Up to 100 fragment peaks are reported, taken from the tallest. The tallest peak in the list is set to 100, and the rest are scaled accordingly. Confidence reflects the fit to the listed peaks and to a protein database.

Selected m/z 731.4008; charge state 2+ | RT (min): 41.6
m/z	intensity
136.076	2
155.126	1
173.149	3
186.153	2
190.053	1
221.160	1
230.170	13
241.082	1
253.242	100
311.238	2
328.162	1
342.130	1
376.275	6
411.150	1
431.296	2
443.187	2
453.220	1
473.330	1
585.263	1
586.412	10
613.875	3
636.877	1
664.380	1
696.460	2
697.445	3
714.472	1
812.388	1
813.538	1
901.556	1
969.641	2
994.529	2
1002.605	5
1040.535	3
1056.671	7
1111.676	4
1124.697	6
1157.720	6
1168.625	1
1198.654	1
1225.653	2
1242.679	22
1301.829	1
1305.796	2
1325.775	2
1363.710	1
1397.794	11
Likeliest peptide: [Acetyl]-M[Oxidation]DTSRVQPIK[TMT6plex]
Confidence in the match: secure
Modified residues: acetylation on the N-terminus, oxidation on M1 and a TMT 6/10/11-plex tag on K10 | Formula: C59[13C]4H109N16[15N]O20S | Theoretical neutral mass: 1460.7860 Da | Mass error: +0.7 ppm | Explained intensity: 24% | Bond coverage: 8 of 9 | Species: Homo sapiens | Measured neutral mass: 1460.787 Da | Stretches of unproven order: P8-I9
Assigned peaks: 190.053 (b1), 230.170 (intact tag), 241.082 (b2-CH4SO), 342.130 (b3-CH4SO), 376.275 (y1), 585.263 (b5-CH4SO), 586.412 (y3), 636.877 (y9²⁺), 696.460 (y4-H2O), 697.445 (y4-NH3), 714.472 (y4), 812.388 (b7-CH4SO), 813.538 (y5), 969.641 (y6), 1056.671 (y7), 1157.720 (y8)

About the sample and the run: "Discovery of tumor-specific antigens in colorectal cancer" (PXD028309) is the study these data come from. Source species: Homo sapiens. Conditions of this sample: material: colon tissue (tumor and matched normal adjacent tissue); clinical group: colorectal cancer patient; extract: MHC class I immunoprecipitation (W6/32); tmt channels: normal adjacent tissue (126) and tumor (127N). enzyme=trypsin. The mass spectrometer was Orbitrap Exploris 480.